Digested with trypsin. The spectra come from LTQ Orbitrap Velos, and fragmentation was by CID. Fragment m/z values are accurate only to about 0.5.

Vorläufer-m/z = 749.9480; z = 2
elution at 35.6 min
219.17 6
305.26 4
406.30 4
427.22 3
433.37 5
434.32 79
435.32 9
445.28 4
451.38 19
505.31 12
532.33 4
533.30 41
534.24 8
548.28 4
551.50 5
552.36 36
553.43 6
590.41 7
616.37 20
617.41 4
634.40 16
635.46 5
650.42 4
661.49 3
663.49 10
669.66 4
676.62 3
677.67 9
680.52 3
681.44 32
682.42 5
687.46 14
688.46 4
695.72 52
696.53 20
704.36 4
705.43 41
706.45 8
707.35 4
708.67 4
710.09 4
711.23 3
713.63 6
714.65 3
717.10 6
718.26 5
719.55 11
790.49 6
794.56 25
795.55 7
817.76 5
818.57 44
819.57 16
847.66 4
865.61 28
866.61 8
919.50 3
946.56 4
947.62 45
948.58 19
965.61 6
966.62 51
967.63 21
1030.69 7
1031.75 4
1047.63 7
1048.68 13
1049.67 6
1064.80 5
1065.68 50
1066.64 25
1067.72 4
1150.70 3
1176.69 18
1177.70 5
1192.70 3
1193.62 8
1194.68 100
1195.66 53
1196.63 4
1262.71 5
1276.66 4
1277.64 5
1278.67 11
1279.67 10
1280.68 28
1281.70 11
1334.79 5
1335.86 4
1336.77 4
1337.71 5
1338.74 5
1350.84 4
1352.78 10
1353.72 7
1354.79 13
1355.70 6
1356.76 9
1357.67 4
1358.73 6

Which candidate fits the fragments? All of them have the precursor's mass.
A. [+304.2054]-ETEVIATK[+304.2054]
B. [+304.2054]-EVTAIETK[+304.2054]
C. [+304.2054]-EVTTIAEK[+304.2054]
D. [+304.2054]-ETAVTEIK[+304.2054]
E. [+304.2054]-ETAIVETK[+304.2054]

Candidate B. A count of matched b and y ions gives 7 for A, 15 for B, 10 for C, 7 for D and 10 for E.

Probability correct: 99%
Annotated peaks:
- 434.32: b1
- 966.62: y6
- 1065.68: y7
- 947.62: b6
- 818.57: b5
- 533.30: b2
- 705.43: b4
- 552.36: y2
- 681.44: y3
- 865.61: y5
- 1066.64: y7 isotope
- 794.56: y4
- 967.63: y6 isotope
- 616.37: b3-H2O
- 451.38: y1
- 634.40: b3
- 819.57: b5 isotope
- 687.46: b4-H2O
- 1048.68: b7 or y7-NH3
- 505.31: a2
- 663.49: y3-H2O
- 435.32: b1 isotope
- 866.61: y5 isotope
- 534.24: b2 isotope
- 706.45: b4 isotope
- 795.55: y4 isotope
- 1047.63: y7-H2O
- 1030.69: b7-H2O
- 553.43: y2 isotope
- 790.49: a5
- 682.42: y3 isotope
- 635.46: b3 isotope
- 1031.75: b7-H2O isotope
- 406.30: a1
- 688.46: b4-H2O isotope